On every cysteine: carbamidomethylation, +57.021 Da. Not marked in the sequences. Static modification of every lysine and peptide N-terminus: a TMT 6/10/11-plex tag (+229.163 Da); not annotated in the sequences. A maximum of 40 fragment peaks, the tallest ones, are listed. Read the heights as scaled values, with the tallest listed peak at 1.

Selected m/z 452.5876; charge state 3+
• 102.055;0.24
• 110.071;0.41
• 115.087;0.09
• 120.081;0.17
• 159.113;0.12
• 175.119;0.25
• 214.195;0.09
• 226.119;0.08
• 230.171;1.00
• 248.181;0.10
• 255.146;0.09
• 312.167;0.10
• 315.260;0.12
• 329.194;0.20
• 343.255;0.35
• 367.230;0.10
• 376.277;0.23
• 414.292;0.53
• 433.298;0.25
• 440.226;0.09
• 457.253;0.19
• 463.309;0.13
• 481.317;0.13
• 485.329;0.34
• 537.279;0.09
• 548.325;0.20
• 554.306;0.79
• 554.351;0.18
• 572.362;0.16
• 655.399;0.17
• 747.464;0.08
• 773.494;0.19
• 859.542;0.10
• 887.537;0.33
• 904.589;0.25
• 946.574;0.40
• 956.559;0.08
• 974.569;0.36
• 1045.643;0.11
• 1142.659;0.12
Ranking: {"LAASTEPQGPR": "very high"}
PTMs: only the fixed ones; Formula: C55[13C]4H99N16[15N]O19; Precursor error: +0.1 ppm; Bond coverage: 8 of 10; Protein: START domain-containing protein 10 (STARD10, Q9Y365); Residues: 4-14; Measured neutral mass: 1354.741 Da; Stretches of unproven order: T5-E6, G9-P10
Fragment assignments: 230.171 (whole tag) | 554.306 (y5) | 414.292 (b2) | 343.255 (b1) | 485.329 (b3) | 175.119 (y1) | 102.055 (immonium E) | 329.194 (y3) | 457.253 (y4) | 554.351 (b4-H2O) | 655.399 (b5-H2O) | 572.362 (b4) | 315.260 (a1) | 312.167 (y3-NH3) | 255.146 (y2-NH3) | 537.279 (y5-NH3) | 440.226 (y4-NH3) | 226.119 (int(PQ))

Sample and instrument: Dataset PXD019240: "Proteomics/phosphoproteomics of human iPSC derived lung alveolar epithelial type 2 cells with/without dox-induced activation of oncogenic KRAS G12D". Organism of origin: Homo sapiens. Conditions of this sample: strain: iPSC line with NKX2-1 GFP and SFTPC tdTomato reporters; material: iPSC-derived alveolar epithelial type 2 cells; genotype: doxycycline-inducible KRAS G12D in AAVS1; extract: whole proteome; tmt mix: doxycycline vs vehicle. Proteolytic enzyme: trypsin. Measured on Q Exactive HF-X. The peak lists were processed by MaxQuant, which moves fragments of known charge to their 1+ m/z.